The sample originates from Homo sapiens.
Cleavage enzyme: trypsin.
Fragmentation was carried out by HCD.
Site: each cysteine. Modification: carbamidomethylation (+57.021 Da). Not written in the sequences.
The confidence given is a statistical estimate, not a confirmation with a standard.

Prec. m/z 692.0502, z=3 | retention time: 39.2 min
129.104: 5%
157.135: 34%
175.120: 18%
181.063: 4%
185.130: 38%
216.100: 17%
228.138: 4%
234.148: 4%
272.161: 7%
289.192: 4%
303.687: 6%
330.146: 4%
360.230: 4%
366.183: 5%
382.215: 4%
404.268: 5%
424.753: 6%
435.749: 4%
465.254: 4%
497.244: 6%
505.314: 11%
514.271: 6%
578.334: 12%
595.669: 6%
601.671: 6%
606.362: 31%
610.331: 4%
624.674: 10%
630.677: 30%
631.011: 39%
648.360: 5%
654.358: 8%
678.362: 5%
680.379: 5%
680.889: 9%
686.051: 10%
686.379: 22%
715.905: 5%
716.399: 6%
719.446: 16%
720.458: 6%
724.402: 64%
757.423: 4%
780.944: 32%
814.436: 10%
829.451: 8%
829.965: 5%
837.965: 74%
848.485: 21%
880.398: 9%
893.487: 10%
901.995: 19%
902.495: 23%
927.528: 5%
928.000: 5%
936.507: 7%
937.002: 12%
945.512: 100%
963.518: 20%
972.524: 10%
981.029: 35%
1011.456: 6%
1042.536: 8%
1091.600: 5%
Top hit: LASQNISRLQDELTTTKR
Confidence in the match: 99%
Other contenders: none found
Precursor error: +5.3 ppm
Taxon: Homo sapiens
Observed mass: 2073.129 Da
Residues the ladder does not order: L9-Q10, T16-K17
Fragment ions:
175.120,y1
404.268,y3
505.314,y4
606.362,y5
303.687,y5^2
719.446,y6
360.230,y6^2
848.485,y7
424.753,y7^2
963.518,y8
680.889,y11^2
724.402,y12^2
780.944,y13^2
837.965,y14^2
901.995,y15^2
601.671,y15^3
945.512,y16^2
630.677,y16^3
981.029,y17^2
654.358,y17^3
185.130,b2
272.161,b3
514.271,b5
435.749,b8^2
678.362,b12^2
829.451,y14-NH3^2
893.487,y15-NH3^2
936.507,y16-H2O^2
937.002,y16-NH3^2
972.524,y17-NH3^2
382.215,b4-H2O
497.244,b5-NH3
610.331,b6-NH3
157.135,a2
686.051,precursor-H2O^3
686.379,precursor-NH3^3
216.100,internal SQ
228.138,internal NI
631.011,y16^3+i
902.495,y15^2+i